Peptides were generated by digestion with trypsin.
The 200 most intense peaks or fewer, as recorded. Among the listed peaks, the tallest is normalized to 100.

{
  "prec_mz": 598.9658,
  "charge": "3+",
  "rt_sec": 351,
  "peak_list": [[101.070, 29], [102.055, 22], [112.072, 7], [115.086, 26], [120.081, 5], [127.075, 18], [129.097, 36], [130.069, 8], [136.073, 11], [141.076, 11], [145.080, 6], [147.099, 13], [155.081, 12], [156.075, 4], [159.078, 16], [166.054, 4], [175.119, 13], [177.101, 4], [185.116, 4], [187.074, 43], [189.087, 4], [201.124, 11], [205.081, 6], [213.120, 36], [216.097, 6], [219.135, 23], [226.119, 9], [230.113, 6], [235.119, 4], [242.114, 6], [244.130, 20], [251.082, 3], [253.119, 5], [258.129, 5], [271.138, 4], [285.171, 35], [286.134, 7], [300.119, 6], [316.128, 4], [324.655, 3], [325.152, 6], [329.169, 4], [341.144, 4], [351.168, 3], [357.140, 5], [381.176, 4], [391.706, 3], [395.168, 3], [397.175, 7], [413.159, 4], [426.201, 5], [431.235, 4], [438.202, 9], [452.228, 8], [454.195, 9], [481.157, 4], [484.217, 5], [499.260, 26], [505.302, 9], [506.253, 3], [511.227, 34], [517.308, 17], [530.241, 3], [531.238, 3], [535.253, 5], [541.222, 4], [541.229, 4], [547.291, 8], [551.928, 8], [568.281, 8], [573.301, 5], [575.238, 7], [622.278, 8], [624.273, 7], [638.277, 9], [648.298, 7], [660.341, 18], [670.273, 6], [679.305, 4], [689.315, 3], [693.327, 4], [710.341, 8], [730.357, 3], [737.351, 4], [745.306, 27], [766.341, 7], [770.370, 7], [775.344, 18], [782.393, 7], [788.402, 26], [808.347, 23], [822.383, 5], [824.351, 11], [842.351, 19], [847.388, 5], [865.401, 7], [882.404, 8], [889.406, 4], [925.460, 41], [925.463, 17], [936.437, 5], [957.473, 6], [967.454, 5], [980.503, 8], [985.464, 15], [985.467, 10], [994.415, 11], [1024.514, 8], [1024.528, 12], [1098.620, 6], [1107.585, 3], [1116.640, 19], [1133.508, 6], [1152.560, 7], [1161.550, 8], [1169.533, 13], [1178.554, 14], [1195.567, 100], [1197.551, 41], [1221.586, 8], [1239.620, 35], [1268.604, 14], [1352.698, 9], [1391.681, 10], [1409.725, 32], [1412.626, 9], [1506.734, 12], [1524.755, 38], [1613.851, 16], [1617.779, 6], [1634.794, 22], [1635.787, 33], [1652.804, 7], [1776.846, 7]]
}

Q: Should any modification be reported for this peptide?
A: No, nothing to report.

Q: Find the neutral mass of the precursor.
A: 1793.876 Da, calculated as (m/z − 1.00728) × 3.

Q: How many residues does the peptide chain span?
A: 16 amino acid residues.

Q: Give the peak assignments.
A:
175.119 → y1
431.235 → y3
660.341 → y5
788.402 → y6
925.460 → y7
1024.528 → y8
1239.620 → y10
1352.698 → y11
1409.725 → y12
1524.755 → y13
1652.804 → y14
271.138 → b3
568.281 → b11(2+)
1506.734 → y13-18
1634.794 → y14-18
1635.787 → y14-17
115.086 → a2
452.228 → int SQVH
101.070 → immonium Q

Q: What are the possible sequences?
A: AAQDGLSQVHQTQQQR 99%